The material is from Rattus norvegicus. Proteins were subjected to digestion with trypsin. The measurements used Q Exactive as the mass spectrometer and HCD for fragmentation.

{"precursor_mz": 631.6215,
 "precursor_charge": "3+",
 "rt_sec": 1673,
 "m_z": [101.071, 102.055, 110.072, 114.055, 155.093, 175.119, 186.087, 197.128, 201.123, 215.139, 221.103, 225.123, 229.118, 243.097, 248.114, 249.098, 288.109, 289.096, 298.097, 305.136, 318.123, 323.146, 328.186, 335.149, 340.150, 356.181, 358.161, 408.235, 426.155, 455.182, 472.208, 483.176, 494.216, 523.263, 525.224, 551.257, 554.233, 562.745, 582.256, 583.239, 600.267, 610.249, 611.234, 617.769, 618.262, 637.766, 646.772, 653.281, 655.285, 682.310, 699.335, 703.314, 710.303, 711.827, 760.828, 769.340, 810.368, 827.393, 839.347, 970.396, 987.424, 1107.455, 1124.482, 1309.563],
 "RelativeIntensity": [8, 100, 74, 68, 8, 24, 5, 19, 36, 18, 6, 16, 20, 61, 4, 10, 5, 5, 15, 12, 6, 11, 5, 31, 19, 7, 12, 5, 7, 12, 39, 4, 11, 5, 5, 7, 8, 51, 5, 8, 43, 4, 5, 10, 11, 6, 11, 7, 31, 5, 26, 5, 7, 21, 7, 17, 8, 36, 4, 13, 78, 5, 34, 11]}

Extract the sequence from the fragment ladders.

Precursor m/z 631.6215 at 3+ works out to 1891.843 Da neutral mass.

y series | from C-terminus | start H2O + H+ (19.018):
y1 175.119: +156.101 = R
y2 335.149: +160.030 = C(+57.02)
y3 472.208: +137.059 = H
y4 600.267: +128.059 = Q
y5 699.335: +99.068 = V
y6 827.393: +128.058 = Q
y7 987.424: +160.031 = C(+57.02)
y8 1124.482: +137.058 = H
y10 1309.563: +185.081 = a mass that would fit A + N, or G + Q
Going from the last y ion to the whole peptide (MH+): 583.29 = a gap, left open

b ladder, starting at 1.007 for a proton, read from the N-terminus:
b1 114.055: +113.048 = A with the terminal +42.01
b2 243.097: +129.042 = E
b3 356.181: +113.084 = L/I

The complement of y 1309.563 lies 228.11 from b 356.181: a mass that would fit D + L/I, or E + V, or M + P

That gives (+42.01)-AEL[gap 228.11][gap 185.081]HC(+57.02)QVQHC(+57.02)R; these steps do not settle the rest. L is written for L/I.

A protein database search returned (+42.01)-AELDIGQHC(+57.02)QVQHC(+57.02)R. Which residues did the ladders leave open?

228.11 Da is DI, whose residues add up to 228.111.
185.081 Da is GQ, whose residues add up to 185.080.
The peptide's calculated mass is 1891.842 Da.

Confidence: high, 99%
Annotation: y1 +R = 175.119, y2 +C(+57.02) = 335.149, y3 +H = 472.208, y4 +Q = 600.267, y5 +V = 699.335, y6 +Q = 827.393, y7 +C(+57.02) = 987.424, y7²⁺ = 494.216, y8 +H = 1124.482, y8²⁺ = 562.745, y10 +GQ = 1309.563, y10²⁺ = 655.285, y11²⁺ +I = 711.827, y12²⁺ +D = 769.340, b1 +(+42.01)-A = 114.055, b2 +E = 243.097, b3 +L = 356.181, y2-NH3 = 318.123, y3-NH3 = 455.182, y4-H2O = 582.256, y4-NH3 = 583.239, y5-NH3 = 682.310, y6-NH3 = 810.368, y7-NH3 = 970.396, y8-NH3 = 1107.455, y8-NH3²⁺ = 554.233, y9-NH3²⁺ = 618.262, y10-NH3²⁺ = 646.772, y11-NH3²⁺ = 703.314, y12-NH3²⁺ = 760.828, b9-NH3²⁺ = 525.224, a3 = 328.186, int GQ = 186.087, int LD-CO = 201.123, int LD = 229.118, int C(+57.02)Q = 289.096, int HC(+57.02) = 298.097, int GQH = 323.146, int ELD-H2O = 340.150, int ELD = 358.161, int QHC(+57.02) = 426.155, int GQHC(+57.02) = 483.176, Imm-Q = 101.071, Imm-E = 102.055, Imm-H = 110.072